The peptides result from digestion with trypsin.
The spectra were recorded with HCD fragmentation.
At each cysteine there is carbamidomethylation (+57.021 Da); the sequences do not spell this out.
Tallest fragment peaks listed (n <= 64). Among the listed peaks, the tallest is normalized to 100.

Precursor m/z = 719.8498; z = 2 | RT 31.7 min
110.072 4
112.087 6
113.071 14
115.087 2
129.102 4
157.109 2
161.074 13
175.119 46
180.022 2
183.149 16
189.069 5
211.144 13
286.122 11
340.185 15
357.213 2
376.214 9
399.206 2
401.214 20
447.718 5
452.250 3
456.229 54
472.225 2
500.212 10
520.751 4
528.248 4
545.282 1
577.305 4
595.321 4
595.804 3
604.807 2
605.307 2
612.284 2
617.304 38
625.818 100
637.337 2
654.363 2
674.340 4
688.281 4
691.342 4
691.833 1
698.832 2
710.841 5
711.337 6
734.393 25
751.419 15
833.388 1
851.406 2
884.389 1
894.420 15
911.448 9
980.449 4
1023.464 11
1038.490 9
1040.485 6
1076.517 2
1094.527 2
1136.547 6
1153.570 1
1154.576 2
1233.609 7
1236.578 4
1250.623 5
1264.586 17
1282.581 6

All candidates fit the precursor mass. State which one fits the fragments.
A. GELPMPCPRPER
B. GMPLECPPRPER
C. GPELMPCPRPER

Candidate B: GMPLECPPRPER.

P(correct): 99%
Annotated peaks: 175.119: y(1) | 401.214: y(3) | 654.363: y(5) | 751.419: y(6) | 376.214: y(6)(2+) | 911.448: y(7) | 456.229: y(7)(2+) | 1040.485: y(8) | 520.751: y(8)(2+) | 1153.570: y(9) | 1250.623: y(10) | 625.818: y(10)(2+) | 691.342: y(11)(2+) | 189.069: b(2) | 286.122: b(3) | 399.206: b(4) | 528.248: b(5) | 688.281: b(6) | 1038.490: b(9) | 1264.586: b(11) | 157.109: y(1)-H2O | 637.337: y(5)-NH3 | 734.393: y(6)-NH3 | 894.420: y(7)-NH3 | 447.718: y(7)-NH3(2+) | 1023.464: y(8)-NH3 | 1136.547: y(9)-NH3 | 1233.609: y(10)-NH3 | 617.304: y(10)-NH3(2+) | 161.074: a(2) | 1236.578: a(11) | 710.841: prec-H2O(2+) | 711.337: prec-NH3(2+) | 183.149: int. PL-CO | 211.144: int. PL | 340.185: int. PLE | 577.305: int. PPRPE | 112.087: imm. R-NH3 | 1154.576: y(9) isotope